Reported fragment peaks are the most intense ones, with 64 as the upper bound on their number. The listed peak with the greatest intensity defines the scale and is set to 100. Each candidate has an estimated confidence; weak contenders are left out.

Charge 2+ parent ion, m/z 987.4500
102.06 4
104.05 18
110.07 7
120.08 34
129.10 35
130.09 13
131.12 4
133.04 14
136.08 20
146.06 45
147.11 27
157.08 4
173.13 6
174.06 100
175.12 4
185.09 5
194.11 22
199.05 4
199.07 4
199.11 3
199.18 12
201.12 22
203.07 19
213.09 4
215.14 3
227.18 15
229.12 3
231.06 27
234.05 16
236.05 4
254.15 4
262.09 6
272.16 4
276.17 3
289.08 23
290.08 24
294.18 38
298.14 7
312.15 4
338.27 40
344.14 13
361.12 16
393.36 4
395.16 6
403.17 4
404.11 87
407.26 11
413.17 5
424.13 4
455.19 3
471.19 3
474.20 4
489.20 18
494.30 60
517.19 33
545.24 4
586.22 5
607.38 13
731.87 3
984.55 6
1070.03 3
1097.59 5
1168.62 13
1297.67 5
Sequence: [Acetyl]-MDDLC[Carbamidomethyl]EANGTFAISLFK (confidence 99%)
Theoretical neutral mass: 1972.8911 Da
Backbone bonds with an ion: 12 of 16
Protein match: Serpin B8 (SERPINB8, P50452)
Protein positions: 1-17
Protein's organism: Homo sapiens
Observed mass: 1972.885 Da
Order not fixed by the main ion series: N8-A12
Explained peaks:
174.06: b1
404.11: b3
494.30: y4
146.06: a1
294.18: y2
129.10: y1-18
120.08: immonium F
517.19: b4
147.11: y1
231.06: internal-DD
290.08: internal-C[Carbamidomethyl]E
289.08: b2
201.12: internal-IS
203.07: internal-DD-28
489.20: a4
104.05: immonium M
361.12: internal-C[Carbamidomethyl]EA
133.04: immonium C(cam)
344.14: internal-DDL
607.38: y5
1168.62: y11
130.09: y1-17
407.26: y3
173.13: internal-IS-28
262.09: internal-C[Carbamidomethyl]E-28
1297.67: y12
1097.59: y10
254.15: internal-AIS-18
474.20: internal-LC[Carbamidomethyl]EA
403.17: internal-LC[Carbamidomethyl]E
102.06: immonium E
272.16: internal-AIS
276.17: y2-18
229.12: internal-DL

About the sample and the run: Taxon: Homo sapiens. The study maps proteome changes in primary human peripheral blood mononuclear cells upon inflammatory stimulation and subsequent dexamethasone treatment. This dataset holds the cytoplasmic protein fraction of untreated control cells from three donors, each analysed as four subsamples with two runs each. Recorded for this sample: material: peripheral blood mononuclear cells; treatment: untreated control; extract: cytoplasmic proteins; method: LC-MS/MS, Q Exactive. Protease for the digest: trypsin. Ion dissociation was performed by HCD.